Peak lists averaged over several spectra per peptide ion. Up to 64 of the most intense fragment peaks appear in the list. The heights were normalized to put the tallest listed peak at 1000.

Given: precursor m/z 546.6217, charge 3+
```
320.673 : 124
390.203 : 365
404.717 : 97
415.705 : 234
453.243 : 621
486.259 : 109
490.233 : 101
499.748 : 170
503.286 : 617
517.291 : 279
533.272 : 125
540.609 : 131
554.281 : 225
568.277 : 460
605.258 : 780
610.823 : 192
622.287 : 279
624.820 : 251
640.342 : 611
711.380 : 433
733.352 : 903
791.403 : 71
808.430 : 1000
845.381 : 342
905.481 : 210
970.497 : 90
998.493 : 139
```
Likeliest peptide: FRGEDKPPAHLGASR, almost certain, 99%
Modifications: none | Molecular formula: C71H112N24O21 | Theoretical neutral mass: 1636.8434 Da
Explained peaks:
* 390.203 = y4
* 503.286 = y5
* 640.342 = y6
* 320.673 = y6^2
* 711.380 = y7
* 808.430 = y8
* 404.717 = y8^2
* 905.481 = y9
* 453.243 = y9^2
* 517.291 = y10^2
* 490.233 = b4
* 605.258 = b5
* 733.352 = b6
* 415.705 = b7^2
* 998.493 = b9
* 499.748 = b9^2
* 568.277 = b10^2
* 624.820 = b11^2
* 486.259 = y5-17
* 791.403 = y8-17
* 970.497 = a9
* 540.609 = prec-18^3

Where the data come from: The specimen is from Zea mays. Fragmentation used: CID.